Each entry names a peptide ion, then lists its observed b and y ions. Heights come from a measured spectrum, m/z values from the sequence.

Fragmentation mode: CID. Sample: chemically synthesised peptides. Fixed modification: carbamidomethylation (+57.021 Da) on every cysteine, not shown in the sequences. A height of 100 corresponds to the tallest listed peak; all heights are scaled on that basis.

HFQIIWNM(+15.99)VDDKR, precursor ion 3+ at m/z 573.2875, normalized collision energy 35
175.119[9.6] [y(1)]
285.135[32.7] [b(2)]
303.214[100.0] [y(2)]
316.672[3.8] [y(5)^2]
320.184[3.8] [b(5)^2]
390.189[7.7] [y(6)^2]
413.193[15.4] [b(3)]
418.241[9.6] [y(3)]
447.211[13.5] [y(7)^2]
470.245[7.7] [b(7)^2]
526.277[48.1] [b(4)]
533.268[32.7] [y(4)]
540.251[34.6] [y(8)^2]
543.763[59.6] [b(8)^2]
593.297[7.7] [b(9)^2]
596.793[11.5] [y(9)^2]
632.336[34.6] [y(5)]
639.361[88.5] [b(5)]
650.811[1.9] [b(10)^2]
653.335[17.3] [y(10)^2]
708.324[32.7] [b(11)^2]
717.364[57.7] [y(11)^2]
779.372[15.4] [y(6)]
790.898[75.0] [y(12)^2]
825.441[30.8] [b(6)]
893.415[15.4] [y(7)]
939.484[15.4] [b(7)]
1079.494[7.7] [y(8)]
1086.519[7.7] [b(8)]
1192.578[1.9] [y(9)]
1415.641[1.9] [b(11)]

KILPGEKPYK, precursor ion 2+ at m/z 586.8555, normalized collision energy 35
242.186[4.0] [b(2)]
310.176[1.0] [y(2)]
355.270[25.0] [b(3)]
407.229[8.0] [y(3)]
409.724[12.0] [y(7)^2]
466.266[12.0] [y(8)^2]
509.345[1.0] [b(5)]
513.803[3.0] [b(9)^2]
522.808[29.0] [y(9)^2]
535.324[9.0] [y(4)]
638.387[7.0] [b(6)]
721.388[4.0] [y(6)]
766.482[7.0] [b(7)]
818.441[100.0] [y(7)]
931.525[38.0] [y(8)]
1026.598[6.0] [b(9)]
1044.609[21.0] [y(9)]

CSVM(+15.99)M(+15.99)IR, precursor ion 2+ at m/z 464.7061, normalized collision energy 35
175.119[34.0] [y(1)]
248.070[32.0] [b(2)]
288.203[21.0] [y(2)]
291.641[9.0] [y(4)^2]
341.175[22.0] [y(5)^2]
347.138[26.0] [b(3)]
384.691[7.0] [y(6)^2]
435.238[40.0] [y(3)]
494.174[10.0] [b(4)]
582.274[100.0] [y(4)]
641.209[6.0] [b(5)]
681.342[94.0] [y(5)]
754.293[17.0] [b(6)]
768.374[15.0] [y(6)]